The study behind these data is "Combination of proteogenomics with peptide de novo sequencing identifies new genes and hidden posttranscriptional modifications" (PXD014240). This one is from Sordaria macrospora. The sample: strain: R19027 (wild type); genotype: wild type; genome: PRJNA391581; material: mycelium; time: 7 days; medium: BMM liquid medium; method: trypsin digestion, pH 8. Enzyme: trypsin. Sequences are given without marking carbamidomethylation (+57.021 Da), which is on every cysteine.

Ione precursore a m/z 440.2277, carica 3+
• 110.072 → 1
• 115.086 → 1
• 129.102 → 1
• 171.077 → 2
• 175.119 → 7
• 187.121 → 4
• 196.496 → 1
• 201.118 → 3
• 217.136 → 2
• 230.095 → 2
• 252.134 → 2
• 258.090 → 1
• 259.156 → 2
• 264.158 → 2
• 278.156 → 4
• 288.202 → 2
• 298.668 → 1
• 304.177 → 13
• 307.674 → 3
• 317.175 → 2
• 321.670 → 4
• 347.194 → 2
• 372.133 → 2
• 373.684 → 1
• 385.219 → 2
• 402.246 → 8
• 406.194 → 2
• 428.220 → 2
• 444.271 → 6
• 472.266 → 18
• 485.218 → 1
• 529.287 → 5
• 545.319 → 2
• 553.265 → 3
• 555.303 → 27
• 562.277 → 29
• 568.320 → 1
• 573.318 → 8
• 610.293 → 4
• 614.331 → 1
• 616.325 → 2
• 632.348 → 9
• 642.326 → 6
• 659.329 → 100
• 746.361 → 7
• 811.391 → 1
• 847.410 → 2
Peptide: RFPATSPCNLR
Estimated probability: 99%
Calculated mass: 1317.6612 Da | Share of listed intensity explained: 80% | Backbone bonds with an ion: 9 of 10 | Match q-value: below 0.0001 | Taxon: Sordaria macrospora | Observed mass: 1317.661 Da | Stretches of unproven order: R1-F2
Annotated peaks: {"y(5)": 659.329, "y(4)": 562.277, "b(5)-18": 555.303, "b(4)": 472.266, "b(2)": 304.177, "y(3)": 402.246, "b(5)": 573.318, "y(6)": 746.361, "y(1)": 175.119, "a(4)": 444.271, "b(5)-18^2+": 278.156, "b(6)-18^2+": 321.670, "b(3)^2+": 201.118, "a(5)": 545.319, "int. PC-28": 230.095, "y(2)": 288.202, "int. PCN": 372.133, "y(3)-17": 385.219, "y(7)": 847.410, "int. PC": 258.090, "int. PCNL": 485.218, "y(6)^2+": 373.684}